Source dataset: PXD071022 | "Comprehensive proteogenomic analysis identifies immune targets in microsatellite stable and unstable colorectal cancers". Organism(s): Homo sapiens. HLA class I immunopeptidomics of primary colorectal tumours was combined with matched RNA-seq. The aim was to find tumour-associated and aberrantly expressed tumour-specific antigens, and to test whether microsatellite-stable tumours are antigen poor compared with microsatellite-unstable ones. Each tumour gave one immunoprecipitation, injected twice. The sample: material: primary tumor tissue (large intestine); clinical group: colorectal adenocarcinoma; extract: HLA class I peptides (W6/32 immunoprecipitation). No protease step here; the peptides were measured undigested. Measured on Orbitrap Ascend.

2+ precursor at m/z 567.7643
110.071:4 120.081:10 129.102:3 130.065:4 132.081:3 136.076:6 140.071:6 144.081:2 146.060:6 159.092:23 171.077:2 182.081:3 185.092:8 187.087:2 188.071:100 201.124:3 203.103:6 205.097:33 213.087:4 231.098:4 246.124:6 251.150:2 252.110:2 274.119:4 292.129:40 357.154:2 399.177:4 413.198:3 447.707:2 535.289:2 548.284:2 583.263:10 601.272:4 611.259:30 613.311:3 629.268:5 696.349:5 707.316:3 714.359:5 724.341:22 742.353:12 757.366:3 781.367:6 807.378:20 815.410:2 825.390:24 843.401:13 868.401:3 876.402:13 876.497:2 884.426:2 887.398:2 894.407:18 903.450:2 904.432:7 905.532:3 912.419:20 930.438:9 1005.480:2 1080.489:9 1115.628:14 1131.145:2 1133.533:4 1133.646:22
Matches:
* ETFNHLTSW (0.99)
Elemental formula: C52H71N13O16
Monoisotopic mass: 1133.5142 Da
Precursor error: -0.1 ppm
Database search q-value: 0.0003
Protein: Ras-related protein Rab-2B (RAB2B, Q8WUD1)
Taxon: Homo sapiens
Assignments:
- 110.071: imm(H)
- 120.081: imm(F)
- 159.092: imm(W)
- 187.087: y(1)-H2O
- 203.103: a(2)
- 205.097: y(1)
- 213.087: b(2)-H2O
- 231.098: b(2)
- 251.150: internal HL
- 252.110: internal NH
- 274.119: y(2)-H2O
- 292.129: y(2)
- 399.177: internal FNH
- 413.198: b(7)-H2O++
- 601.272: a(5)
- 611.259: b(5)-H2O
- 629.268: b(5)
- 714.359: a(6)
- 724.341: b(6)-H2O
- 742.353: b(6)
- 757.366: y(6)
- 815.410: a(7)
- 825.390: b(7)-H2O
- 843.401: b(7)
- 887.398: y(7)-NH3
- 904.432: y(7)
- 912.419: b(8)-H2O
- 930.438: b(8)
- 1005.480: y(8)